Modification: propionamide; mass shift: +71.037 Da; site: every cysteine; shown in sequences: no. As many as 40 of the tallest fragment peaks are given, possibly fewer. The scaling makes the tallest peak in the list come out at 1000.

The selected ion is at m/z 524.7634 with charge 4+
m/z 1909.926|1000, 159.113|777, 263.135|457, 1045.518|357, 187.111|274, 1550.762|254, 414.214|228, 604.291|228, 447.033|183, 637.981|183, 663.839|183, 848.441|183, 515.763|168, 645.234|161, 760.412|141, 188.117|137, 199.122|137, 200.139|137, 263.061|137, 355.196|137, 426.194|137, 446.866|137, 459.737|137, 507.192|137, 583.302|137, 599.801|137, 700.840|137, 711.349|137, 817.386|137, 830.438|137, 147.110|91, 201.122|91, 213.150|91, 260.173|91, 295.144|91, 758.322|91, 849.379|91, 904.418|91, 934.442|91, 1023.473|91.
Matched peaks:
m/z 159.113: a2
m/z 187.111: b2
m/z 355.196: y3-H2O
m/z 604.291: y16^3
m/z 663.839: y12^2
m/z 849.379: y15^2
m/z 1550.762: y14
m/z 1909.926: y17
Interpretation: SVVLM(ox)SHLGRPDGNPM(ox)PEK
Confidence: 90%
Also possible: none
Molecular formula: C88H146N26O29S2; Calculated monoisotopic mass: 2095.0190 Da; Mass error: +2.6 ppm; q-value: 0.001; Protein: Phosphoglycerate kinase (pgk1, A0A8C4IFY6); Position in protein: 57-75; Order not shown by the fragments: S1-V2, S6-H7, L8-K19

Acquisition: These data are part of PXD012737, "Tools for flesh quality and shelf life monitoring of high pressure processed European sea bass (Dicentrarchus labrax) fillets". The sample analysed here came from Dicentrarchus labrax. Sample details: run type: pooled QC. The protease used was trypsin. Tandem mass spectra were obtained on TripleTOF 5600.